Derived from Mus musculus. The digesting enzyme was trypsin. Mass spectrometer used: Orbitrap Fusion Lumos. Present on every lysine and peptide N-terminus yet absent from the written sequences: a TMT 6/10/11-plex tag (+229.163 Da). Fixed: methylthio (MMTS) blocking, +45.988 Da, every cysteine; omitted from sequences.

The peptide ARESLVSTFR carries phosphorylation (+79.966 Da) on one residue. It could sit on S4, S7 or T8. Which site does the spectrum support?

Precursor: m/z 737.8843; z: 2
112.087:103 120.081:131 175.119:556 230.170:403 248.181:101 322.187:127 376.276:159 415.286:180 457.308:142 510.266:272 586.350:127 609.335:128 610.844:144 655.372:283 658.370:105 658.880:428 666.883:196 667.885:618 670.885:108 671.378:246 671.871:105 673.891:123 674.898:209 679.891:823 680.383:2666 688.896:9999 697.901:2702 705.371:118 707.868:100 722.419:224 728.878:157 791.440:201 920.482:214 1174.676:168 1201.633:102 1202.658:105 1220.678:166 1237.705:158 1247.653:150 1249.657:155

The modification sits at S4, so the peptide is ARES[Phospho]LVSTFR. The evidence from y4 at 510.266, y5 at 609.335 and y6 at 722.419 fits S4 and not S7. Judged by y4 at 510.266, y5 at 609.335 and y6 at 722.419, the fit is to S4 and not to T8.

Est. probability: 99%
Peak annotations:
m/z 112.087: imm(R-NH3)
m/z 120.081: imm(F)
m/z 175.119: y1
m/z 230.170: cleaved tag
m/z 322.187: y2
m/z 457.308: b2
m/z 510.266: y4
m/z 586.350: b3
m/z 609.335: y5
m/z 655.372: b4-H3PO4
m/z 688.896: prec-H3PO4++
m/z 722.419: y6
m/z 728.878: prec-H2O++
m/z 791.440: y7-H3PO4
m/z 920.482: y8-H3PO4